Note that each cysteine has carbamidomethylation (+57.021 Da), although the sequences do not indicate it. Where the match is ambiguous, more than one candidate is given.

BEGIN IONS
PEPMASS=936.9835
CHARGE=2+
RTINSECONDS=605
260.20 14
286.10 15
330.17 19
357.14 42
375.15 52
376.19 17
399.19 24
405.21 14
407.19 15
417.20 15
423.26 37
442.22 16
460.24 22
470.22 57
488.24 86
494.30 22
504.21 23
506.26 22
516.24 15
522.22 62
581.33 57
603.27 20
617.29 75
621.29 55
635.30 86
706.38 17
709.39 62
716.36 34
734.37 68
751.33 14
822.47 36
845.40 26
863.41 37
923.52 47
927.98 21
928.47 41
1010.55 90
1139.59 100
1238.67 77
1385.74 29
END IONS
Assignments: 260.20: y2, 330.17: b3, 375.15: DTSA internal, 376.19: FVE internal, 399.19: b4-H2O, 405.21: SAFV internal, 407.19: TSAF internal, 417.20: b4, 423.26: y3, 460.24: a5, 470.22: b5-H2O, 488.24: b5, 494.30: y4, 581.33: y5, 617.29: b6-H2O, 635.30: b6, 706.38: a7, 709.39: y6, 716.36: b7-H2O, 734.37: b7, 822.47: y7, 845.40: b8-H2O, 863.41: b8, 923.52: y8, 927.98: prec-H2O 2+, 928.47: prec-NH3 2+, 1010.55: y9, 1139.59: y10, 1238.67: y11, 1385.74: y12
Ranked matches:
- IDTSAFVESTLQSAYIK (confident)
Theoretical neutral mass: 1871.9517 Da
Species: Acetivibrio thermocellus
Order not fixed by the main ion series: I1-T3, I16-K17

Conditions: The sample was obtained from Acetivibrio thermocellus DSM 2360. Cleavage enzyme: trypsin. Instrument | timsTOF HT.